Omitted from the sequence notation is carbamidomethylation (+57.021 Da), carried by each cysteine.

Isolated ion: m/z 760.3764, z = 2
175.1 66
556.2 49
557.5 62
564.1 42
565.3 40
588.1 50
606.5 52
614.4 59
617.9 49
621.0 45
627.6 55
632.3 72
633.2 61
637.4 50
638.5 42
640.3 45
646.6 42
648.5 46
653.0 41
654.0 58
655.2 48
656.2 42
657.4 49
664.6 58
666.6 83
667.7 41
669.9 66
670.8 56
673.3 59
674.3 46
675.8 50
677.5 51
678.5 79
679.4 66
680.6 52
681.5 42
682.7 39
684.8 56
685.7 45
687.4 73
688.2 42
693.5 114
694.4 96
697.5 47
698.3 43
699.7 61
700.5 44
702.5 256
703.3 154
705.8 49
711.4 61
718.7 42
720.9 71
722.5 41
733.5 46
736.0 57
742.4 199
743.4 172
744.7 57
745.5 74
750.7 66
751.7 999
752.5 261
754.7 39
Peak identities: {"y1 +R": 175.1, "y6-H2O": 657.4, "precursor-H2O++": 751.7}
Proposed peptide: QRESSQEQSSVVR (90%)
Modified residues: none
Elemental formula: C59H102N22O25
Precursor mass error: -0.3 ppm
Backbone bonds with an ion: 1 of 12
Protein match: Kallikrein-6 (KLK6, Q92876)
Position in protein: 79-91
Protein's organism: Homo sapiens

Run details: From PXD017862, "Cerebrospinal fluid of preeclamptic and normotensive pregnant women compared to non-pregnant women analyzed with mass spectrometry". The origin of the sample is Homo sapiens. Conditions of this sample: material: cerebrospinal fluid. enzyme=trypsin. MS/MS on Orbitrap Fusion Lumos, fragmentation by HCD. Fragment tolerance: 0.5 m/z.